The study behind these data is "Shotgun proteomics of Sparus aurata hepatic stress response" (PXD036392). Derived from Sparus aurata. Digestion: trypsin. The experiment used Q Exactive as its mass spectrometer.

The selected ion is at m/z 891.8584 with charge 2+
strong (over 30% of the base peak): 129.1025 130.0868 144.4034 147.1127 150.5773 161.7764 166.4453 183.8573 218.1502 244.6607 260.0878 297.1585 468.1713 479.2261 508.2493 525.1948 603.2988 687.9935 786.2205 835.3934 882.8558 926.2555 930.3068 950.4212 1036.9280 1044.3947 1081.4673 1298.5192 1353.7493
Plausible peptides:
1. QPSGDGC[Carbamidomethyl]MDLNEC[Carbamidomethyl]TAK: good
Mods: carbamidomethylation on C7 and carbamidomethylation on C13
Elemental formula: C68H111N21O29S3
Calculated mass: 1781.7019 Da
Error: +0.2 ppm
Cleavages seen: 7 of 15
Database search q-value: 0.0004
Protein's organism: Sparus aurata
Neutral mass: 1781.702 Da
Residues the ladder does not order: Q1-D5, G6-C7, L10-E12, C13-T14
Labelled peaks:
129.1025,y1-H2O
130.0868,y1-NH3
147.1127,y1
218.1502,y2
260.0878,internal SGD
468.1713,b5-NH3
479.2261,y4
525.1948,b6-NH3
835.3934,y7
882.8558,precursor-H2O^2
930.3068,b9-H2O
950.4212,y8
1081.4673,y9
1298.5192,y11